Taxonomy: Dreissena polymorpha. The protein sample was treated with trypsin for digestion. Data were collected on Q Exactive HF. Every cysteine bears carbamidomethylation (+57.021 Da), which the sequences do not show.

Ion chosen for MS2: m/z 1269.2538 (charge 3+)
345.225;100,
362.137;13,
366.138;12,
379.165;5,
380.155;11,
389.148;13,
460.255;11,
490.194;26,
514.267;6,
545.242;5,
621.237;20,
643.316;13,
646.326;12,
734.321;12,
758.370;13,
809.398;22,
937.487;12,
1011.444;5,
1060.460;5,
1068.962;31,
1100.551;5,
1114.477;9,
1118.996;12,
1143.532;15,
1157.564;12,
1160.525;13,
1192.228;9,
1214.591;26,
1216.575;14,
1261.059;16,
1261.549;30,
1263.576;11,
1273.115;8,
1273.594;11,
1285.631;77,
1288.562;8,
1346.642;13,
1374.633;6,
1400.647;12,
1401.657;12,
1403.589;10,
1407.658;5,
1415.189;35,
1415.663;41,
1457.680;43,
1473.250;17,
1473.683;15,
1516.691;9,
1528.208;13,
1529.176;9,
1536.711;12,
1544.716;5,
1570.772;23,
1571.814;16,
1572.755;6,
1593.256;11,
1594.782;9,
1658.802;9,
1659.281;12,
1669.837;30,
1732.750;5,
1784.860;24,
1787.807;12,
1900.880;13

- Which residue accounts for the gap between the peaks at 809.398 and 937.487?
  That is a gap of 128.089, so it matches lysine (K) (residue mass 128.095).

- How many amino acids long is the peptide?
  32 residues long.

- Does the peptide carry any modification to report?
  None to report.

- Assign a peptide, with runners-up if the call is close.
  TMEQMIQDHFLFRNDDDVLGDAGGYKYWDIGR
Est. probability: 0.99
Alternative assignments: -

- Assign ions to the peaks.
  345.225,y3
1285.631,y11
1457.680,y13
1415.189,y24^2
1068.962,b17^2
1261.549,b10
1669.837,y15
490.194,b4
1214.591,y10
1784.860,y16
1570.772,y14
809.398,y6
621.237,b5
1261.059,b21^2
1216.575,y21^2
1528.208,y26-NH3^2
1346.642,y23^2
362.137,b3
643.316,y11^2
389.148,internal MEQ
1401.657,y12 iso1
1157.564,y9
1400.647,y12
1787.807,b30^2
1536.711,y26^2
734.321,b6
937.487,y7
646.326,y5
460.255,y4
1263.576,precursor-NH3^3
1593.256,y27^2
1114.477,b9
1658.802,y28^2
1273.115,y22^2
1374.633,b11
1011.444,b16^2
1100.551,y8
1060.460,b17-NH3^2